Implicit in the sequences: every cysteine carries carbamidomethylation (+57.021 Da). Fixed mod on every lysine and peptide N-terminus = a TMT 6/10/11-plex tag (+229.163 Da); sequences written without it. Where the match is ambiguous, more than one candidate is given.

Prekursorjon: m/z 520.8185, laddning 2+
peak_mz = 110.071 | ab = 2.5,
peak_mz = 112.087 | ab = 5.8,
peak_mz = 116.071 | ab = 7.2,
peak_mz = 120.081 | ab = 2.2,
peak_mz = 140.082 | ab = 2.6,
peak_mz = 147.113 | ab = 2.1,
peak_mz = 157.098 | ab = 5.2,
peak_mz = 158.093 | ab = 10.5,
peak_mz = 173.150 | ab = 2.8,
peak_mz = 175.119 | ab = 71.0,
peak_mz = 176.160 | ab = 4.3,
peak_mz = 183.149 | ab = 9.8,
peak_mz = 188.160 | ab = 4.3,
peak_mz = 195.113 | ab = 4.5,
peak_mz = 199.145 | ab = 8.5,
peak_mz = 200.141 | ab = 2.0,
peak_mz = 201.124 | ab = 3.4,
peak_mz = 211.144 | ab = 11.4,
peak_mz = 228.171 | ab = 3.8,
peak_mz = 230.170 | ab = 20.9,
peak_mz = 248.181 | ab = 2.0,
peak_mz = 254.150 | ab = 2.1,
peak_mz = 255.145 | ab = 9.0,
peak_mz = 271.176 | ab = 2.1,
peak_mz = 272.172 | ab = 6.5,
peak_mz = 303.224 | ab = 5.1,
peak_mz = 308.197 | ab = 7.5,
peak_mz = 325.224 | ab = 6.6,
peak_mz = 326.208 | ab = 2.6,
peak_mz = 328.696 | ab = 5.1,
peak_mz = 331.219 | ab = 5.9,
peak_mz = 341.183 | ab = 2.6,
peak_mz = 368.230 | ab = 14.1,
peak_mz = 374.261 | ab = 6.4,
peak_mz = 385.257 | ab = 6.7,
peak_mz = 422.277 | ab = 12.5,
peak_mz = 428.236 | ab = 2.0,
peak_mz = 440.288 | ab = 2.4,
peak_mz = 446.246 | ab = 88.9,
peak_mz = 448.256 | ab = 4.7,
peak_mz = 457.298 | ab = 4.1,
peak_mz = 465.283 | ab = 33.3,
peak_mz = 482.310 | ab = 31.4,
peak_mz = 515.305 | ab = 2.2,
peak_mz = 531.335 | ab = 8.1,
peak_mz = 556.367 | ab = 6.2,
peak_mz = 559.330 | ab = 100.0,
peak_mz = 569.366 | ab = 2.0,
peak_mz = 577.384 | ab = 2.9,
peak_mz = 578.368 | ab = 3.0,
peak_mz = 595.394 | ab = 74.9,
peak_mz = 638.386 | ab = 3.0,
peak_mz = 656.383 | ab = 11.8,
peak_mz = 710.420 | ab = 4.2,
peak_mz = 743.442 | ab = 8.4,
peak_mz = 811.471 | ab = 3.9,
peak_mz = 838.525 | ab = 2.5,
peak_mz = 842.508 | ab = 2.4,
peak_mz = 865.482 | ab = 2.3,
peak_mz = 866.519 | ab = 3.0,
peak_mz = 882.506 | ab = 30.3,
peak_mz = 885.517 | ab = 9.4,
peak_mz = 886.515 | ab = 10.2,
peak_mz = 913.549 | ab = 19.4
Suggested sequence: TDLPPIR [99%]
Calculated monoisotopic mass: 1039.6229 Da
Error: -0.4 ppm
Matched intensity: 71%
Stretches of unproven order: P5-I6
Fragment matches: immonium R-NH3 112.09, y1-NH3 158.09, y1 175.12, int. LP-CO 183.15, int. PP 195.11, int. LP 211.14, cleaved tag 230.17, y2-NH3 271.18, a1 303.22, int. LPP 308.20, b1 331.22, y3-NH3 368.23, y3 385.26, b2-H2O 428.24, b2 446.25, y4-NH3 465.28, y4 482.31, a3 531.34, b3 559.33, y5-NH3 578.37, y5 595.39, b4 656.38, y6 710.42, a6 838.53, b6 866.52

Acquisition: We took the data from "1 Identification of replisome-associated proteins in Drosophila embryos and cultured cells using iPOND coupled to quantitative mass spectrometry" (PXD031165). The sample was obtained from Drosophila melanogaster. The sample: extract: iPOND streptavidin pull-down of EdU-labelled nascent chromatin; multiplexed conditions: EdU pulse and thymidine chase replicates. Proteins were proteolysed with trypsin. The fragmentation method was HCD.